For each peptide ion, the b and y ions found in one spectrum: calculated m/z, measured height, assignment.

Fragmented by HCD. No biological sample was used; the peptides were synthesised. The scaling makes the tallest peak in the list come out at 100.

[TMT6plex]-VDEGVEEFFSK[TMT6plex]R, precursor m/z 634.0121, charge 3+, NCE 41
    175.119 : 34% [y1]
    266.692 : 2% [y2 2+]
    310.208 : 5% [y3 2+]
    329.239 : 29% [b1]
    383.742 : 2% [y4 2+]
    444.266 : 100% [b2]
    457.276 : 31% [y5 2+]
    521.798 : 20% [y6 2+]
    573.308 : 15% [b3]
    586.319 : 7% [y7 2+]
    619.409 : 4% [y3]
    630.330 : 30% [b4]
    664.364 : 22% [y9 2+]
    728.885 : 71% [y10 2+]
    729.398 : 44% [b5]
    766.477 : 8% [y4]
    786.399 : 46% [y11 2+]
    858.441 : 21% [b6]
    913.546 : 9% [y5]
    987.483 : 18% [b7]
    1042.588 : 6% [y6]
    1134.552 : 7% [b8]
    1171.631 : 14% [y7]
    1281.620 : 5% [b9]
    1327.721 : 3% [y9]
    1456.763 : 3% [y10]
    1571.790 : 5% [y11]

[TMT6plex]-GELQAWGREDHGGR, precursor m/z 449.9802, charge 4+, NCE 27
    175.119 : 3% [y1]
    213.614 : 10% [y4 2+]
    232.140 : 2% [y2]
    271.128 : 7% [y5 2+]
    287.192 : 4% [b1]
    289.162 : 19% [y3]
    357.169 : 14% [y9 3+]
    380.848 : 12% [y10 3+]
    413.699 : 2% [y7 2+]
    416.234 : 85% [b2]
    423.534 : 2% [y11 3+]
    426.221 : 30% [y4]
    442.210 : 57% [y8 2+]
    503.586 : 2% [b11 3+]
    529.318 : 58% [b3]
    535.250 : 83% [y9 2+]
    541.248 : 2% [y5]
    570.768 : 100% [y10 2+]
    628.833 : 3% [b9 2+]
    634.798 : 10% [y11 2+]
    657.377 : 15% [b4]
    670.290 : 1% [y6]
    686.346 : 8% [b10 2+]
    728.414 : 7% [b5]

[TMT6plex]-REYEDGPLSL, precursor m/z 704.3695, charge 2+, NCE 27
    132.102 : 2% [y1]
    219.134 : 15% [y2]
    386.271 : 2% [b1]
    429.271 : 3% [y4]
    461.727 : 100% [b5 2+]
    486.292 : 26% [y5]
    490.238 : 7% [b6 2+]
    515.314 : 3% [b2]
    538.764 : 16% [b7 2+]
    595.306 : 42% [b8 2+]
    638.822 : 40% [b9 2+]
    678.377 : 1% [b3]
    807.420 : 2% [b4]
    922.447 : 19% [b5]
    979.468 : 2% [b6]
    1189.605 : 3% [b8]

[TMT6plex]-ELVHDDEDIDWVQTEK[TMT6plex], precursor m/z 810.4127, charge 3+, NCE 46
    354.716 : 18% [b4 2+]
    359.213 : 55% [b1]
    376.276 : 27% [y1]
    412.229 : 26% [b5 2+]
    469.743 : 48% [b6 2+]
    472.297 : 89% [b2]
    505.318 : 16% [y2]
    534.264 : 11% [b7 2+]
    571.365 : 100% [b3]
    591.777 : 29% [b8 2+]
    606.366 : 18% [y3]
    705.833 : 2% [b10 2+]
    708.424 : 7% [b4]
    734.425 : 9% [y4]
    823.451 : 5% [b5]
    833.493 : 4% [y5]
    938.478 : 4% [b6]
    1182.548 : 3% [b8]

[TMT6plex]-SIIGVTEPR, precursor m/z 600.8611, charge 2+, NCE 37
    175.119 : 20% [y1]
    272.172 : 100% [y2]
    317.202 : 20% [b1]
    401.214 : 1% [y3]
    430.286 : 24% [b2]
    502.262 : 3% [y4]
    543.370 : 21% [b3]
    600.392 : 42% [b4]
    658.352 : 11% [y6]
    699.460 : 27% [b5]
    771.436 : 14% [y7]
    800.508 : 24% [b6]
    884.520 : 11% [y8]
    929.551 : 30% [b7]

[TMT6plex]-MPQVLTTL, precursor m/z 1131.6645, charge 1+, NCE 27
    233.150 : 1% [y2]
    334.197 : 2% [y3]
    361.211 : 80% [b1]
    447.281 : 1% [y4]
    458.263 : 4% [b2]
    546.350 : 4% [y5]
    586.322 : 37% [b3]
    685.390 : 87% [b4]
    771.461 : 88% [y7]
    798.474 : 100% [b5]
    899.522 : 62% [b6]
    1000.570 : 41% [b7]

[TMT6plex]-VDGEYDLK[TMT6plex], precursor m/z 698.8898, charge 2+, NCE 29
    329.239 : 25% [b1]
    376.276 : 16% [y1]
    444.266 : 63% [b2]
    489.360 : 100% [y2]
    501.287 : 4% [b3]
    604.387 : 7% [y3]
    630.330 : 20% [b4]
    767.450 : 17% [y4]
    793.393 : 6% [b5]
    896.493 : 2% [y5]
    908.420 : 88% [b6]
    953.514 : 49% [y6]
    1021.504 : 10% [b7]
    1068.541 : 30% [y7]

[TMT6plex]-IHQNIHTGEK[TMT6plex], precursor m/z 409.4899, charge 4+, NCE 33
    240.660 : 28% [b2 2+]
    304.690 : 27% [b3 2+]
    324.857 : 17% [b6 3+]
    332.197 : 4% [y4 2+]
    343.254 : 73% [b1]
    358.540 : 6% [b7 3+]
    361.711 : 85% [b4 2+]
    376.276 : 76% [y1]
    377.547 : 4% [b8 3+]
    400.727 : 47% [y5 2+]
    418.253 : 25% [b5 2+]
    457.269 : 4% [y6 2+]
    480.313 : 42% [b2]
    486.782 : 10% [b6 2+]
    505.318 : 45% [y2]
    514.290 : 12% [y7 2+]
    562.340 : 100% [y3]
    578.320 : 4% [y8 2+]
    608.372 : 5% [b3]
    663.387 : 34% [y4]
    722.415 : 12% [b4]
    800.446 : 7% [y5]
    835.499 : 17% [b5]

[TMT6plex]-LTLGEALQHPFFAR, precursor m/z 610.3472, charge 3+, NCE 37
    175.119 : 11% [y1]
    246.156 : 3% [y2]
    319.176 : 7% [y5 2+]
    343.254 : 6% [b1]
    387.706 : 9% [y6 2+]
    393.224 : 5% [y3]
    444.302 : 8% [b2]
    540.293 : 9% [y4]
    543.796 : 2% [y9 2+]
    557.386 : 11% [b3]
    596.848 : 3% [b9 2+]
    614.407 : 13% [b4]
    637.346 : 100% [y5]
    718.909 : 1% [b11 2+]
    743.450 : 36% [b5]
    774.405 : 23% [y6]
    814.487 : 44% [b6]
    902.463 : 9% [y7]
    927.571 : 19% [b7]
    1015.547 : 2% [y8]
    1055.630 : 15% [b8]
    1086.584 : 1% [y9]
    1272.648 : 1% [y11]

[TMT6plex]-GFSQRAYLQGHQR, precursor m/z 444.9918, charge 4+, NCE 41
    175.119 : 40% [y1]
    220.622 : 22% [y3 2+]
    249.133 : 5% [y4 2+]
    287.192 : 20% [b1]
    303.178 : 51% [y2]
    313.162 : 2% [y5 2+]
    403.230 : 100% [b5 2+]
    434.260 : 23% [b2]
    438.748 : 48% [b6 2+]
    440.236 : 22% [y3]
    497.258 : 43% [y4]
    520.280 : 53% [b7 2+]
    521.292 : 18% [b3]
    576.822 : 10% [b8 2+]
    625.316 : 10% [y5]
    640.851 : 6% [b9 2+]
    649.351 : 7% [b4]
    669.362 : 2% [b10 2+]
    672.350 : 2% [y11 2+]
    738.401 : 3% [y6]
    876.489 : 1% [b6]
    1039.552 : 2% [b7]

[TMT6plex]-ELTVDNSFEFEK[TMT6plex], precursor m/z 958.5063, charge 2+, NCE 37
    359.213 : 100% [b1]
    376.276 : 80% [y1]
    472.297 : 57% [b2]
    505.318 : 31% [y2]
    573.345 : 65% [b3]
    652.387 : 51% [y3]
    672.413 : 25% [b4]
    781.429 : 25% [y4]
    787.440 : 74% [b5]
    901.483 : 23% [b6]
    928.498 : 19% [y5]
    988.515 : 17% [b7]
    1015.530 : 17% [y6]
    1129.573 : 43% [y7]
    1135.583 : 10% [b8]
    1244.600 : 25% [y8]
    1264.626 : 22% [b9]
    1343.668 : 16% [y9]
    1411.694 : 9% [b10]
    1444.716 : 16% [y10]
    1540.737 : 10% [b11]
    1557.800 : 12% [y11]

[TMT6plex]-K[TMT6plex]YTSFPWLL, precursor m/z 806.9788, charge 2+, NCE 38
    245.186 : 4% [y2]
    469.789 : 34% [b4 2+]
    528.318 : 6% [y4]
    543.323 : 100% [b5 2+]
    587.428 : 8% [b1]
    591.850 : 25% [b6 2+]
    684.889 : 25% [b7 2+]
    741.431 : 5% [b8 2+]
    750.491 : 4% [b2]
    851.539 : 5% [b3]
    938.571 : 12% [b4]
    1085.640 : 16% [b5]
    1368.772 : 2% [b7]

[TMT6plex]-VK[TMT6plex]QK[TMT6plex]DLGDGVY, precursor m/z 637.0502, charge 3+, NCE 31
    182.081 : 33% [y1]
    281.150 : 3% [y2]
    329.239 : 6% [b1]
    343.752 : 6% [b2 2+]
    407.781 : 3% [b3 2+]
    586.410 : 6% [b4 2+]
    623.304 : 6% [y6]
    643.924 : 55% [b5 2+]
    700.466 : 9% [b6 2+]
    728.976 : 9% [b7 2+]
    786.490 : 61% [b8 2+]
    790.956 : 12% [y10 2+]
    815.001 : 100% [b9 2+]
    864.535 : 42% [b10 2+]

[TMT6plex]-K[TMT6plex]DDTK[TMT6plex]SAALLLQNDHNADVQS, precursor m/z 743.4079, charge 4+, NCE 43
    106.050 : 21% [y1]
    234.108 : 6% [y2]
    294.218 : 6% [b1 2+]
    351.731 : 26% [b2 2+]
    409.245 : 42% [b3 2+]
    425.934 : 2% [b5 3+]
    454.945 : 14% [b6 3+]
    478.624 : 34% [b7 3+]
    502.303 : 94% [b8 3+]
    539.997 : 100% [b9 3+]
    577.692 : 72% [b10 3+]
    587.428 : 7% [b1]
    615.387 : 22% [b11 3+]
    638.397 : 11% [b5 2+]
    658.073 : 10% [b12 3+]
    681.913 : 9% [b6 2+]
    696.087 : 3% [b13 3+]
    702.455 : 11% [b2]
    717.432 : 38% [b7 2+]
    734.430 : 19% [b14 3+]
    752.951 : 91% [b8 2+]
    780.116 : 4% [b15 3+]
    809.493 : 76% [b9 2+]
    817.482 : 23% [b3]
    818.130 : 3% [b16 3+]
    866.035 : 54% [b10 2+]
    922.577 : 16% [b11 2+]
    986.606 : 7% [b12 2+]
    1101.141 : 10% [b14 2+]